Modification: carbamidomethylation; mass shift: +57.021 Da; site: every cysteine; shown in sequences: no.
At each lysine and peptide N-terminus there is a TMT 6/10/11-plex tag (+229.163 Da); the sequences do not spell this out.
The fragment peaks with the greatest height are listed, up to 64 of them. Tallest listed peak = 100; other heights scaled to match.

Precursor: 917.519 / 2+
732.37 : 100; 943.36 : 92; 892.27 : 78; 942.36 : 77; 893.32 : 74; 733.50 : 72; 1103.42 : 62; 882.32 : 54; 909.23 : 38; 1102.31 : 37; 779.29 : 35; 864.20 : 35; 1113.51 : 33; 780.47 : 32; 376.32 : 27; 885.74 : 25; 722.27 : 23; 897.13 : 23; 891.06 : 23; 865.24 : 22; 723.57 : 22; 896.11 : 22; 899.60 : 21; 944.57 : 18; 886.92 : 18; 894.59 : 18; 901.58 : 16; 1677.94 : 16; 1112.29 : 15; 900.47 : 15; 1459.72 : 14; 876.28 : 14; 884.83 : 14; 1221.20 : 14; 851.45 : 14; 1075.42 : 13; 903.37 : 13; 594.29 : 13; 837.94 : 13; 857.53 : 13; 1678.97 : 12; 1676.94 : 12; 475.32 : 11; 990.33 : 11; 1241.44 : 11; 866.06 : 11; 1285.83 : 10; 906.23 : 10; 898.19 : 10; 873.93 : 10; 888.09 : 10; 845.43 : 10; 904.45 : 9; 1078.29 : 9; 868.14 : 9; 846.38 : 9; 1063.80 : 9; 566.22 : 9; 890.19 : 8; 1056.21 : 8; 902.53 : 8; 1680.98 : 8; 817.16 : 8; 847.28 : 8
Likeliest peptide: SNYQGLPLPCVK
Assignment confidence: 99%
Molecular formula: C77[13C]8H138N18[15N]2O22S; Theoretical neutral mass: 1833.0224 Da; Residues whose order the peaks leave open: S1-Y3, P9-C10
Fragment ions:
376.32: y1
475.32: y2
566.22: a3
594.29: b3
722.27: b4
732.37: y4
779.29: b5
845.43: y5
892.27: b6
909.23: precursor-NH3 2+
942.36: y6
1102.31: b8

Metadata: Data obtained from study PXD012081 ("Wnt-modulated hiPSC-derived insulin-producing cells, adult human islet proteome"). Origin (species): Homo sapiens. Experimental condition: run type: fraction series; material: hiPSC-derived pancreatic endocrine cells and adult pancreatic islets (mixed in TMT pool); extract: basic pH reversed-phase peptide fraction. The sample was digested using trypsin. The fragmentation method was CID, and the measurements were made on Orbitrap Fusion. Fragment masses are of low resolution, good to about 0.5 m/z.